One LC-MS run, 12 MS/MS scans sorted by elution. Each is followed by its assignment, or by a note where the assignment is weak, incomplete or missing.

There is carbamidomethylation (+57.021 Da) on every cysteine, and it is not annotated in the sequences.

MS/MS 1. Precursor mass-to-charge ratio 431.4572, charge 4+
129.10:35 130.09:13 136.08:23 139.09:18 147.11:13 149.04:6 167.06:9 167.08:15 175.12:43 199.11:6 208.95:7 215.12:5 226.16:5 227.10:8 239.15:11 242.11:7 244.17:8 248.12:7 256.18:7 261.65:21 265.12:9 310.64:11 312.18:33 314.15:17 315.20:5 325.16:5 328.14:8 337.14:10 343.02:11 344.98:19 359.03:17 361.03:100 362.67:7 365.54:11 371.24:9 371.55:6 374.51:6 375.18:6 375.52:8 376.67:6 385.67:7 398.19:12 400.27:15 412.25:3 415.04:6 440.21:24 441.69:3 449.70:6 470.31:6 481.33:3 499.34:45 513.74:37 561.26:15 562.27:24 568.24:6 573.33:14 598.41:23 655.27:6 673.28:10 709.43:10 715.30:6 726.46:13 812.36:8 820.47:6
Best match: ANHHGSS[Phospho]PEQVVRPK
Reliability: low
Close rivals: ANHHGS[Phospho]SPEQVVRPK (very low)
Source protein: E3 ubiquitin-protein ligase Praja-2 (Pja2, Q80U04); Species: Mus musculus
Matched peaks (best match):
y1-H2O 129.10
y1-NH3 130.09
y1 147.11
y2-H2O 226.16
y2 244.17
b7-H3PO4²⁺ 337.14
b8-H3PO4²⁺ 385.67
y3 400.27
y4-H2O 481.33
y4 499.34
y5 598.41
b7-H3PO4 673.28
y6-NH3 709.43
y6 726.46

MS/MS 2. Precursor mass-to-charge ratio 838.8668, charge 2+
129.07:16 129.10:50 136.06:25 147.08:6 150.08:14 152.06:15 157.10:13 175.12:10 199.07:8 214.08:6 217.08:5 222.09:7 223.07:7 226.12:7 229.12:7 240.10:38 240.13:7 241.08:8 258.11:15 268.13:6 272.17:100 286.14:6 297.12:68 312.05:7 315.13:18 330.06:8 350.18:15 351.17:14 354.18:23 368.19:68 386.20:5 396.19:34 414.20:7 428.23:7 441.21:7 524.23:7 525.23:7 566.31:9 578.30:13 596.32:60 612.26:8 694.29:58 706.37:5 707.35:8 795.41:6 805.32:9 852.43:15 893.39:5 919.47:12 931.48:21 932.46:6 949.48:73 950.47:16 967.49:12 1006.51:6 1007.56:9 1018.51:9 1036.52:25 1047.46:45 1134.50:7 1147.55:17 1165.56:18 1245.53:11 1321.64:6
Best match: EQGVESPGAQPASS[Phospho]PR
Reliability: fairly high
Close rivals: EQGVESPGAQPAS[Phospho]SPR (very low)
Formula: C65H106N21O29P; Explained intensity: 76%; Cleavages seen: 9 of 15; Source protein: Alpha-taxilin (Txlna, Q6PAM1); Species: Mus musculus; Residues whose order the peaks leave open: E1-Q2, P7-G8, A9-Q10, P11-S14
Matched peaks (best match):
internal GA 129.07
internal GV-CO 129.10
internal GV 157.10
y1 175.12
internal ES-H2O 199.07
internal ES 217.08
internal QP 226.12
internal VE 229.12
b2-H2O 240.10
b2-NH3 241.08
b2 258.11
internal GVE-H2O 268.13
y2 272.17
internal GVE 286.14
b3-H2O 297.12
b3 315.13
internal PGAQ 354.18
internal AQPA 368.19
a4 386.20
b4-H2O 396.19
b4 414.20
y4-H3PO4 428.23
y10²⁺ 524.23
b5-H2O 525.23
y6-H3PO4 596.32
b6-H2O 612.26
y6 694.29
y8-H3PO4 795.41
y7-NH3 805.32
y9-H3PO4 852.43
y8 893.39
y10-H3PO4 949.48
y11-H3PO4 1036.52
y10 1047.46
y11 1134.50
y12-H3PO4 1165.56
y12-H2O 1245.53
y14-H3PO4 1321.64

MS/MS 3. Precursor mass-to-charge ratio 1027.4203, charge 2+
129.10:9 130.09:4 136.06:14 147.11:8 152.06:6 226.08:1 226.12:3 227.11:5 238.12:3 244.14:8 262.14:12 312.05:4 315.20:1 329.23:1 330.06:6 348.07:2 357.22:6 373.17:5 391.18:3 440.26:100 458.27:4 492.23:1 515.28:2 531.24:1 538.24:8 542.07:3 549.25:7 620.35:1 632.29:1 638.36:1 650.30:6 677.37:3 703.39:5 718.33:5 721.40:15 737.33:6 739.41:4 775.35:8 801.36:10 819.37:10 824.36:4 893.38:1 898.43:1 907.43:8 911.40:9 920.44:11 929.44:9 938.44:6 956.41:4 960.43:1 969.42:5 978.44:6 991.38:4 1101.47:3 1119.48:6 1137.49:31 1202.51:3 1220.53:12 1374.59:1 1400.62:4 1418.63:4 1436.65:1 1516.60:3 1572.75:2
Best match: SRLT[Phospho]PTT[Phospho]PESSSTGTEDK
Reliability: fairly high
Close rivals: none
Formula: C76H130N22O40P2; Explained intensity: 64%; Cleavages seen: 13 of 17; Source protein: Sequestosome-1 (Sqstm1, Q64337); Species: Mus musculus; Residues whose order the peaks leave open: S1-R2, P5-T7, P8-E9
Matched peaks:
y1-H2O 129.10
y1-NH3 130.09
y1 147.11
b2-NH3 227.11
b2 244.14
y2 262.14
a3 329.23
b3 357.22
y3-H2O 373.17
y3 391.18
b4-H3PO4 440.26
y4 492.23
y5-H2O 531.24
b4 538.24
y5 549.25
y6-H2O 632.29
b6-H3PO4 638.36
y6 650.30
b6-H2O 718.33
y7 737.33
b7-H3PO4 819.37
y8 824.36
y9-H2O 893.38
y9 911.40
parent-H3PO4²⁺ 978.44
y11-H2O 1119.48
y11 1137.49
y12-H3PO4 1220.53
y14-H3PO4 1418.63
y14 1516.60

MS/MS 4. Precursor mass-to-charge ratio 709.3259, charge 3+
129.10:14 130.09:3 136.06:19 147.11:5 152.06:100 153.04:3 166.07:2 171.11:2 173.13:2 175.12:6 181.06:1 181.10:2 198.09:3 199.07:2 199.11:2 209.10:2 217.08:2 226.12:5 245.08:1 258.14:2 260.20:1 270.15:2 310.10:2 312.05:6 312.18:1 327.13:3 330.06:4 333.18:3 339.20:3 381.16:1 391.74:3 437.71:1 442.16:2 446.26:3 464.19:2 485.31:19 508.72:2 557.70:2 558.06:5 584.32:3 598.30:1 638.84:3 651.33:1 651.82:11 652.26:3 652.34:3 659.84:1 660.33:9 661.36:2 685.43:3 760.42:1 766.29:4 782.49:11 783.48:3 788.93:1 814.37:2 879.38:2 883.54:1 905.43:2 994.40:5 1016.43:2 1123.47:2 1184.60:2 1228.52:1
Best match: KRDS[Phospho]ESESDETPTVPQLK
Reliability: low
Close rivals: KRDSES[Phospho]ESDETPTVPQLK (very low); KRDSESES[Phospho]DETPTVPQLK (very low)
Source protein: H/ACA ribonucleoprotein complex subunit DKC1 (Dkc1, Q9ESX5); Species: Mus musculus
Matched peaks (best match):
y1-H2O 129.10
y1-NH3 130.09
y1 147.11
y2 260.20
y7²⁺ 391.74
y4 485.31
b9-H3PO4²⁺ 508.72
b9²⁺ 557.70
b5-H3PO4 598.30
y6 685.43
y7 782.49
b7-H3PO4 814.37
y8 883.54
b9-H3PO4 1016.43

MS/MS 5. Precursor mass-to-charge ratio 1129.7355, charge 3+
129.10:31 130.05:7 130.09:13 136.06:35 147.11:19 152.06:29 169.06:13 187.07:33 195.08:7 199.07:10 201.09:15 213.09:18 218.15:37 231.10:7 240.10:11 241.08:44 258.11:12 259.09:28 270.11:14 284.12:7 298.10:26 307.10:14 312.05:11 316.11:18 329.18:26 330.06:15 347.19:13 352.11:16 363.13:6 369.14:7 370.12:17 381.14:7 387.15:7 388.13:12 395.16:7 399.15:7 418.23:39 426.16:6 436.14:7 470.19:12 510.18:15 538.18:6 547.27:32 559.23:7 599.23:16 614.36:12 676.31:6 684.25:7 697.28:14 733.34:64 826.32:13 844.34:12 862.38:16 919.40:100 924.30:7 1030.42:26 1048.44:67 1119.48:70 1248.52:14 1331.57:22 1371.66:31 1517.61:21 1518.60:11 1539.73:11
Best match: EGS[Phospho]SEKDEGEQEEEEGET[Phospho]EAEGEGEEAEAK
Reliability: low
Close rivals: EGSS[Phospho]EKDEGEQEEEEGET[Phospho]EAEGEGEEAEAK (low); EGS[Phospho]S[Phospho]EKDEGEQEEEEGETEAEGEGEEAEAK (very low)
Source protein: Neurofilament medium polypeptide (Nefm, P08553); Species: Mus musculus
Matched peaks (best match):
y1-H2O 129.10
y1-NH3 130.09
y1 147.11
b2-H2O 169.06
b2 187.07
internal EA 201.09
y2 218.15
internal EE-CO 231.10
internal EQ-H2O 240.10
internal EE-H2O 241.08
internal EQ 258.11
internal EE 259.09
internal EGE-H2O 298.10
internal EGE 316.11
y3-H2O 329.18
y3 347.19
internal EQE-H2O 369.14
internal EEE-H2O 370.12
internal EQE 387.15
internal EEE 388.13
y4 418.23
y5 547.27
y6 676.31
y7 733.34
b8-H3PO4 844.34
y8 862.38
y9 919.40
b8-H2O 924.30
y10 1048.44
y11 1119.48
y12 1248.52
y15-H3PO4 1517.61

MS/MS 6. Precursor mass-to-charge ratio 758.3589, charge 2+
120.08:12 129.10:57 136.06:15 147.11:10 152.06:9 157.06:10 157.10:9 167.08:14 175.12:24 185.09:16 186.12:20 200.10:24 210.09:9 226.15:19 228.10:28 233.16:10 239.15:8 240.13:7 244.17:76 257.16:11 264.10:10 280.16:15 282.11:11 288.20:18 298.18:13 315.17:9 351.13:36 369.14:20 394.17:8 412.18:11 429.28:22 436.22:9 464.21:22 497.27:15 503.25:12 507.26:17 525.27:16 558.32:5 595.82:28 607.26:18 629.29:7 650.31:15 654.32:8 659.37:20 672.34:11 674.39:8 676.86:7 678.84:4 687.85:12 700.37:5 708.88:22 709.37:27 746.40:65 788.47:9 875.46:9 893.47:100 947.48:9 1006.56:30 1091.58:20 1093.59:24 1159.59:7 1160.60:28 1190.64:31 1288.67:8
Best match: ASS[Phospho]PSLFSTEGKPK
Reliability: medium
Close rivals: AS[Phospho]SPSLFSTEGKPK (very low)
Source protein: SH3 domain-containing kinase-binding protein 1 (Sh3kbp1, Q8R550); Species: Mus musculus
Matched peaks (best match):
imm. F 120.08
y1-H2O 129.10
y1 147.11
internal PS-CO 157.10
internal PS-H2O 167.08
internal PS 185.09
internal GK 186.12
y2-H2O 226.15
b3-H3PO4 228.10
y2 244.17
internal PSL-H2O 280.16
internal PSL 298.18
internal EGK 315.17
b5-H3PO4 412.18
y4 429.28
b6-H3PO4 525.27
y5 558.32
y11²⁺ 595.82
y6 659.37
b7-H3PO4 672.34
parent-H3PO4²⁺ 709.37
y7 746.40
y8-H2O 875.46
y8 893.47
y9 1006.56
y10 1093.59
y11 1190.64

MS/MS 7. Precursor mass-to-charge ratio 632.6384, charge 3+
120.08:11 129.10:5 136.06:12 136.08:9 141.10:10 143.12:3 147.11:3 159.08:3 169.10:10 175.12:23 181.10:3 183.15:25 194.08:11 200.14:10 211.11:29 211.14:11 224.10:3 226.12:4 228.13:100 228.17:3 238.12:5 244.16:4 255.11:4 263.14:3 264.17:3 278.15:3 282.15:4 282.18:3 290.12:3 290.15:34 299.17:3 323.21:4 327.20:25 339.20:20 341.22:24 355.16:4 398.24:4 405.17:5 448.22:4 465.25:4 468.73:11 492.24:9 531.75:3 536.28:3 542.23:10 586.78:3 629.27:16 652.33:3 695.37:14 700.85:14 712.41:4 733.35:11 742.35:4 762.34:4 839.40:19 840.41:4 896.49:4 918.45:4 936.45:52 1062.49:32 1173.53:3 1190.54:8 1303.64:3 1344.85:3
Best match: VQVAPLQGS[Phospho]PPLSHDDR
Reliability: high
Close rivals: none
Formula: C78H127N24O29P; Explained intensity: 72%; Cleavages seen: 11 of 16; Source protein: Tight junction protein 2 (Tjp2, Q9Z0U1); Species: Mus musculus; Residues whose order the peaks leave open: V1-Q2, P5-S9
Matched peaks:
internal AP-CO 141.10
internal AP 169.10
y1 175.12
internal PL-CO 183.15
y3-H2O²⁺ 194.08
a2 200.14
b2-NH3 211.11
internal PL 211.14
b2 228.13
internal APL 282.18
y2 290.15
internal QVA 299.17
b3 327.20
internal PLQ 339.20
b4 398.24
y3 405.17
y8²⁺ 468.73
y10-H3PO4²⁺ 531.75
y4 542.23
y5 629.27
y12-H3PO4²⁺ 652.33
y13-H3PO4²⁺ 700.85
y6 742.35
y7 839.40
y8-H2O 918.45
y8 936.45
y10-H3PO4 1062.49
y11-H3PO4 1190.54
y12-H3PO4 1303.64

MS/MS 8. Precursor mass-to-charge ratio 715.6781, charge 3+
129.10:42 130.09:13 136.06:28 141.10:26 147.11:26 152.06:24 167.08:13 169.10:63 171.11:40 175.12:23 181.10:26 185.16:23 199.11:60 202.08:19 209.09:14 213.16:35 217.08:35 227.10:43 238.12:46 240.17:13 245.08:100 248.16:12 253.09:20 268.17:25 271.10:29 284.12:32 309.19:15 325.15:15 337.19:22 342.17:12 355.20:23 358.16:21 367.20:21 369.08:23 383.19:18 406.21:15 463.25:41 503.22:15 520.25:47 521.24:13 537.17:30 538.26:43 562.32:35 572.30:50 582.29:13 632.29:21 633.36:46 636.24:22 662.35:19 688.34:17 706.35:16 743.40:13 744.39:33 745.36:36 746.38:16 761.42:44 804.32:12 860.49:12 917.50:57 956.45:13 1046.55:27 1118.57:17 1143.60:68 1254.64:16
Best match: NSS[Phospho]PAVPAPTPEGVQAVNTTK
Reliability: fairly high
Close rivals: none
Formula: C88H146N25O35P; Explained intensity: 47%; Cleavages seen: 15 of 20; Source protein: Treacle protein (Tcof1, O08784); Species: Mus musculus; Residues whose order the peaks leave open: N1-S2, P4-A5, P7-A8, P9-T10, N18-T19
Matched peaks:
y1-H2O 129.10
y1-NH3 130.09
y1 147.11
b2 202.08
y2 248.16
internal PAV 268.17
b3-H3PO4 271.10
internal PEG 284.12
internal PAPT 367.20
b3 369.08
internal PEGV 383.19
y4 463.25
b5 537.17
b6-H3PO4 538.26
y5 562.32
y11²⁺ 572.30
internal PEGVQA 582.29
y6 633.36
b6 636.24
y13-H2O²⁺ 662.35
b8-H3PO4 706.35
y7-H2O 743.40
y7-NH3 744.39
y15-H2O²⁺ 746.38
y7 761.42
b8 804.32
y8 860.49
y9 917.50
y10 1046.55
y11 1143.60

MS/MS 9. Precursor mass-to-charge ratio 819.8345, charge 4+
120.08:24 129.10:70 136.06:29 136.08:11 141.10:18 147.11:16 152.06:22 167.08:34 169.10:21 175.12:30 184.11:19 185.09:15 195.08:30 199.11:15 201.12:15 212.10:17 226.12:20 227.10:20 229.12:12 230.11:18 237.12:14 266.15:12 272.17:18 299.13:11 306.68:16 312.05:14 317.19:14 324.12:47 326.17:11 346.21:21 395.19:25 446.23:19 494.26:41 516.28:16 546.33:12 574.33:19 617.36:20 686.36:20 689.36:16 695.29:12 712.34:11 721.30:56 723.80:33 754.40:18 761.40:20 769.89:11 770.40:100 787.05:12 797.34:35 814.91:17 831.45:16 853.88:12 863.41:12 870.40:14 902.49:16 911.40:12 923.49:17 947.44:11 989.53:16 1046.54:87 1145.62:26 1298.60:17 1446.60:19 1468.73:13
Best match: GATPAEDDEDKDIDLFGS[Phospho]DEEEEDKEAAR
Reliability: fairly high
Close rivals: none
Formula: C130H199N34O63P; Explained intensity: 19%; Cleavages seen: 7 of 28; Source protein: Elongation factor 1-delta (Eef1d, P57776); Species: Mus musculus; Residues whose order the peaks leave open: G1-T3, P4-E21
Matched peaks:
imm. F 120.08
y1 175.12
b3-H2O 212.10
b3 230.11
y3 317.19
y4 446.23
y5 574.33
y6 689.36
y12-H3PO4²⁺ 695.29
y13-H3PO4²⁺ 723.80
y14-H3PO4²⁺ 797.34
y15-H3PO4²⁺ 853.88
y8 947.44
y13-H3PO4 1446.60

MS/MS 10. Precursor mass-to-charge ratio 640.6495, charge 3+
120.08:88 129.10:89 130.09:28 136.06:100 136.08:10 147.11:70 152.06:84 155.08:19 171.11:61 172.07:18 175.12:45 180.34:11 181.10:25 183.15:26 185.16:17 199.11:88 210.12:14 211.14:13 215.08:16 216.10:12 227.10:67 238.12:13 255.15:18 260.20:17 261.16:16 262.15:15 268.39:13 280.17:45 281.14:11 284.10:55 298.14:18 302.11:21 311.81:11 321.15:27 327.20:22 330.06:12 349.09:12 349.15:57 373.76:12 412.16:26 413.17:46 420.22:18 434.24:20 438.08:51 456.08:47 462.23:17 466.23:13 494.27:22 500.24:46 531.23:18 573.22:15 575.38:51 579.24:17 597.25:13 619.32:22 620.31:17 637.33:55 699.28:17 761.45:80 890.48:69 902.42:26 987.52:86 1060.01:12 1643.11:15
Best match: QAS[Phospho]PLGTPTPEADTTLLK
Reliability: medium
Close rivals: QASPLGT[Phospho]PTPEADTTLLK (very low)
Source protein: GTP-binding protein REM 2 (Rem2, Q8VEL9); Species: Mus musculus
Matched peaks (best match):
y1-H2O 129.10
y1-NH3 130.09
y1 147.11
y2 260.20
internal PEA 298.14
b3-H2O 349.09
internal PEAD 413.17
y9²⁺ 494.27
y5 575.38
b7-H3PO4 637.33
y7 761.45
y8 890.48
y9 987.52

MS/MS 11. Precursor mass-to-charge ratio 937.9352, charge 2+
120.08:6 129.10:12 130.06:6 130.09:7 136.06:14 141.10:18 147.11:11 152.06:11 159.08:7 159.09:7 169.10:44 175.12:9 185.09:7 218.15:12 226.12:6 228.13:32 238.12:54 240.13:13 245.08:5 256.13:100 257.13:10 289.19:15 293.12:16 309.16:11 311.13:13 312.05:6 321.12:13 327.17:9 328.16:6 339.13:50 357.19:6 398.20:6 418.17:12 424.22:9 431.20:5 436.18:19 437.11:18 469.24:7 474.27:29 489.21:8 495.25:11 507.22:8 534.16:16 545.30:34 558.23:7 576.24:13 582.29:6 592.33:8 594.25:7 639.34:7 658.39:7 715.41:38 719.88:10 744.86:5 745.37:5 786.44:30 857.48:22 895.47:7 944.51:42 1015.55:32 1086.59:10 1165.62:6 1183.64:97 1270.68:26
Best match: [Gln->pyro-Glu]-QSS[Phospho]APASPAASAAGLAGQAAK
Reliability: low
Close rivals: [Gln->pyro-Glu]-QS[Phospho]SAPASPAASAAGLAGQAAK (low)
Source protein: Calcium/calmodulin-dependent protein kinase II gamma (Camk2g, A0A286YCW8); Species: Mus musculus
Matched peaks (best match):
y1-H2O 129.10
y1-NH3 130.09
internal AP-CO 141.10
y1 147.11
internal AS 159.08
internal AP 169.10
internal SP 185.09
y2 218.15
internal PAS-H2O 238.12
internal APA 240.13
internal PAS 256.13
internal AGQ 257.13
y3 289.19
internal APAS 327.17
internal AGQA 328.16
b4-H3PO4 339.13
internal PAASA 398.20
internal PASPA 424.22
b5-H3PO4 436.18
b4 437.11
internal PAASAA 469.24
y5 474.27
internal PASPAA 495.25
b6-H3PO4 507.22
b5 534.16
y6 545.30
y14²⁺ 592.33
b7-H3PO4 594.25
y7 658.39
y8 715.41
y17²⁺ 719.88
y9 786.44
y10 857.48
y11 944.51
y12 1015.55
y13 1086.59
y14 1183.64
y15 1270.68

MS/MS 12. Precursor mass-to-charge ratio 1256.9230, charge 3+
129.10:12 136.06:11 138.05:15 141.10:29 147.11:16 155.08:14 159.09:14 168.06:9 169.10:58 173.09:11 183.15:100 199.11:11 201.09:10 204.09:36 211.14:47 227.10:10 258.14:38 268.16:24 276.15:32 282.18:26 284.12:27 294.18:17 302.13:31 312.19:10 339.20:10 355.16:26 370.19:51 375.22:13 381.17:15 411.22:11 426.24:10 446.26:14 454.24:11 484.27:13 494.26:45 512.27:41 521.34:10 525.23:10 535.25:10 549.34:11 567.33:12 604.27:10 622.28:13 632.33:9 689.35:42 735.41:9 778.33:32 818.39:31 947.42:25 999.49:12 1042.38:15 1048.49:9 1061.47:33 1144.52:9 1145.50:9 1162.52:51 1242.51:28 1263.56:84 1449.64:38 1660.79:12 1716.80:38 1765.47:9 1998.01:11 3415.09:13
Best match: EATPLPPPENSSS[Phospho]PSSLPALGPLWTTNEEGGEAVEK
Reliability: low
Close rivals: EATPLPPPENSS[Phospho]SPSSLPALGPLWTTNEEGGEAVEK (very low); EATPLPPPENS[Phospho]SSPSSLPALGPLWTTNEEGGEAVEK (very low); EATPLPPPENSSSPS[Phospho]SLPALGPLWTTNEEGGEAVEK (very low)
Matched peaks (best match):
y1-H2O 129.10
internal PA-CO 141.10
y1 147.11
internal GP 155.08
imm. W 159.09
internal PA 169.10
a2 173.09
internal PL-CO 183.15
internal TP 199.11
b2 201.09
internal PL 211.14
internal PE 227.10
y2-H2O 258.14
internal LGP 268.16
y2 276.15
internal LPA 282.18
b3-H2O 284.12
internal TPL-H2O 294.18
b3 302.13
internal TPL 312.19
internal PALG 339.20
y3 375.22
b4-H2O 381.17
y4 446.26
internal GPLW 454.24
a5 484.27
b5-H2O 494.26
b5 512.27
internal PPENS 525.23
internal PPPEN 535.25
internal PALGPL 549.34
internal PPPENS 622.28
y6 632.33
y7 689.35
y8 818.39
y9 947.42
y19²⁺ 999.49
y10 1061.47
y11-H2O 1144.52
y11-NH3 1145.50
y11 1162.52
y12 1263.56
y13 1449.64
y16 1716.80
y19 1998.01

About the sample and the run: organism=Mus musculus. The sample was digested using trypsin. The spectra were recorded on Q Exactive.